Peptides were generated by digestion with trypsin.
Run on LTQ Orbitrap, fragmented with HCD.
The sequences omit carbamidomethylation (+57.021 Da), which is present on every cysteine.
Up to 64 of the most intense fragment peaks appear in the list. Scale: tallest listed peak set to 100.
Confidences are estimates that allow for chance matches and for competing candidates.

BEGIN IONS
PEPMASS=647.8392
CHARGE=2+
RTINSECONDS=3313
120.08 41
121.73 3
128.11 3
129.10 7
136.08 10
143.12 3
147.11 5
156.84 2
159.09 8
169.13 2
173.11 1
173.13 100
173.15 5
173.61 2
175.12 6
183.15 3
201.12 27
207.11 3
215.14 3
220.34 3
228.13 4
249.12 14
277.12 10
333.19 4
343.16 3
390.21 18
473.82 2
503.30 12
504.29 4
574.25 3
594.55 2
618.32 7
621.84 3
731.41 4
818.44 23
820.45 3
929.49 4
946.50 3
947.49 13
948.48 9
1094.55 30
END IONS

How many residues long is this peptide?
It has 11 residues.

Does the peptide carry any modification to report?
Negative.

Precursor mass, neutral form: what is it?
Result 1293.664 Da; calc: (m/z − 1.00728) × 2.

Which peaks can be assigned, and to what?
120.08 = immonium F, 129.10 = y1-18, 147.11 = y1, 159.09 = immonium W, 173.13 = a2, 201.12 = b2, 249.12 = internal FE-28, 277.12 = internal FE, 333.19 = y2, 390.21 = y3, 503.30 = y4, 618.32 = y5, 731.41 = y6, 818.44 = y7, 1094.55 = y9

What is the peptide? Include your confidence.
TVFESLDIGWK
Confidence in the match: high

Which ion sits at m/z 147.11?
Peak at m/z 147.11, assigned y1: the last residue (K), charge 1+.

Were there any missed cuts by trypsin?
The peptide contains none.

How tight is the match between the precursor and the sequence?
The calculated m/z is 647.8375, so the error is +2.6 ppm.